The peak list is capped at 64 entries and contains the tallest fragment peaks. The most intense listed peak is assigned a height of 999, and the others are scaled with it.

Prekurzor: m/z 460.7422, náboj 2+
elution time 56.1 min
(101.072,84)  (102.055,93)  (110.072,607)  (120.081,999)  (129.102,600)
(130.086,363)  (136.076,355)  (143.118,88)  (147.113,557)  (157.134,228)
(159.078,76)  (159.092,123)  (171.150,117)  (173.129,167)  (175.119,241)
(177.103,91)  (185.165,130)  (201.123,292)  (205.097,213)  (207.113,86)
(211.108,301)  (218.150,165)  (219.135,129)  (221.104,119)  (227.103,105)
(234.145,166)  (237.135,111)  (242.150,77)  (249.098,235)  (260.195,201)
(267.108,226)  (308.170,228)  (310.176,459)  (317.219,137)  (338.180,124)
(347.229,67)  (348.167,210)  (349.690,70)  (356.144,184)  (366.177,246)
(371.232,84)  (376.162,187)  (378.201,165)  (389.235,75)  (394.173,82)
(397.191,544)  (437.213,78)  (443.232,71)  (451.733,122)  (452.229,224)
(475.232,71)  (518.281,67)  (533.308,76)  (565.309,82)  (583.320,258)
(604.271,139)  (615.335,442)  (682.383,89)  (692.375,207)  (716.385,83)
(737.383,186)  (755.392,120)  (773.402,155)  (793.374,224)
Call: FGTPEELK
Posterior probability: 99%
Chemical formula: C42H65N9O14
Precursor mass error: +5.2 ppm
Explained intensity: 40%
Observed mass: 919.470 Da
Marked peaks: 147.11 = y(1), 260.20 = y(2), 389.24 = y(3), 518.28 = y(4), 615.34 = y(5), 308.17 = y(5)²⁺, 716.39 = y(6), 773.40 = y(7), 205.10 = b(2), 129.10 = y(1)-H2O, 130.09 = y(1)-NH3, 371.23 = y(3)-H2O, 349.69 = y(6)-H2O²⁺, 755.39 = y(7)-H2O, 378.20 = y(7)-H2O²⁺, 177.10 = a(2), 451.73 = p-H2O²⁺, 452.23 = p-NH3²⁺, 356.14 = int(PEE), 102.06 = imm E, 120.08 = imm F

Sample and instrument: Protein digestion was performed with trypsin. MS/MS fragmentation: HCD.